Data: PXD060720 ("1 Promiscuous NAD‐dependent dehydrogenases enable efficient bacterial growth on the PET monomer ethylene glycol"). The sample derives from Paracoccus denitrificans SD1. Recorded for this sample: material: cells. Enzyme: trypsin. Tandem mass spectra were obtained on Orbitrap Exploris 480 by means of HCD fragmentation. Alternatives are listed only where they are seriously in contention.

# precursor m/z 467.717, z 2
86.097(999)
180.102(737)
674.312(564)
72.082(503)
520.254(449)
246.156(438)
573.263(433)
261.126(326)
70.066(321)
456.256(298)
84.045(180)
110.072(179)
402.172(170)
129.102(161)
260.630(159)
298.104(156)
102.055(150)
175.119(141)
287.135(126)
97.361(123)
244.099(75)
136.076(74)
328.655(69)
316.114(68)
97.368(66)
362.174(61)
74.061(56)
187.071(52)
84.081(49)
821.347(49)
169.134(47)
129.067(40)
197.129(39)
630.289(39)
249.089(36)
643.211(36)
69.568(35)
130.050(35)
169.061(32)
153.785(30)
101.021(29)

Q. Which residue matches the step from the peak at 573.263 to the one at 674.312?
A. The match is threonine (T): gap 101.049, residue mass 101.048.

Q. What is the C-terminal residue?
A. The residue is arginine (R).

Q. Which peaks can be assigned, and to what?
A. y1 +R 175.119, y2 +A 246.156, y5 +PDD 573.263, y5²⁺ 287.135, y6 +T 674.312, y7 +M[Oxidation] 821.347, b2 +IM[Oxidation] 261.126, b3 +T 362.174, y6-H2O²⁺ 328.655, y7-H2O²⁺ 402.172, b2-CH4SO 197.129, DA internal 187.071, M[Oxidation]T internal 249.089, imm P 70.066, imm T 74.061, imm L/I 86.097

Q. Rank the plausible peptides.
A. IM[Oxidation]TPDDAR - near certain

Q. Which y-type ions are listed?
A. y1, y2, y5, y6 and y7.

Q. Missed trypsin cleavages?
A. No, none.